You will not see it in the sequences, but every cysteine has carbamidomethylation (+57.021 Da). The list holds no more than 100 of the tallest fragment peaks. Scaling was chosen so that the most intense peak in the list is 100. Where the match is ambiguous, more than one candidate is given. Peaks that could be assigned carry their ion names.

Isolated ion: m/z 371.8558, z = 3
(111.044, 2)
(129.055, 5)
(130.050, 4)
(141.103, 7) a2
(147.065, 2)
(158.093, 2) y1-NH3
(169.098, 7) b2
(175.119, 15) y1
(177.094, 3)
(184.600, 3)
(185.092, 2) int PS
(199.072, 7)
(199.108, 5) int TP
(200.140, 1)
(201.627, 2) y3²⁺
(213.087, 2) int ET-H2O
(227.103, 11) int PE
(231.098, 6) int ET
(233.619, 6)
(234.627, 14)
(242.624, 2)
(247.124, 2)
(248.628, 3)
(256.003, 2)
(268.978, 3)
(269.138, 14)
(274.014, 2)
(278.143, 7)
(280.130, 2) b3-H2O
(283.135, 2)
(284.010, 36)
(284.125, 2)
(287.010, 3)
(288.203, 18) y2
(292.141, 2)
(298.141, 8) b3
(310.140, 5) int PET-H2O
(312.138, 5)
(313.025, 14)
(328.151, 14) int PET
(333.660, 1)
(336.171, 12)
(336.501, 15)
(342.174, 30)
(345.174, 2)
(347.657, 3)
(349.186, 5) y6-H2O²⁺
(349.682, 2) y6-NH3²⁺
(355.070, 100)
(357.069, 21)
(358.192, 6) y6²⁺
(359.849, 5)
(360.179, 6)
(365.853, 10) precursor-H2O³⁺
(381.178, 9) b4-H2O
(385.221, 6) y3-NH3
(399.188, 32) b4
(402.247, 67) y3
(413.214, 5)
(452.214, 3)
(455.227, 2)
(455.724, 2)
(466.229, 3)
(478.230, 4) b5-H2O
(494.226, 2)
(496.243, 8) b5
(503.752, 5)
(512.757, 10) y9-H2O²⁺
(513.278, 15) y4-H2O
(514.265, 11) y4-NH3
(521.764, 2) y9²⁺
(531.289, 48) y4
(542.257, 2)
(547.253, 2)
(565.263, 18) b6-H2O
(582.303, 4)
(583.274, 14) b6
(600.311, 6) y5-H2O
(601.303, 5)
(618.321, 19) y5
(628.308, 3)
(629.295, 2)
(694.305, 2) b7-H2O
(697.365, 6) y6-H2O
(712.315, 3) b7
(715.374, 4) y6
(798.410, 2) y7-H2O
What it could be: {"APETPSENLR": "99%"}
Mods: none
Elemental formula: C46H76N14O18
Mass error: -0.6 ppm
Share of listed intensity explained: 52%
Cleavages seen: 9 of 9
From protein: Myosin light chain kinase 3 (MYLK3, Q32MK0)
Residues: 250-259
Order not fixed by the main ion series: none

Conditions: Taxonomy: Homo sapiens. The peptides come from proteins digested with trypsin. Fragmentation was carried out by HCD.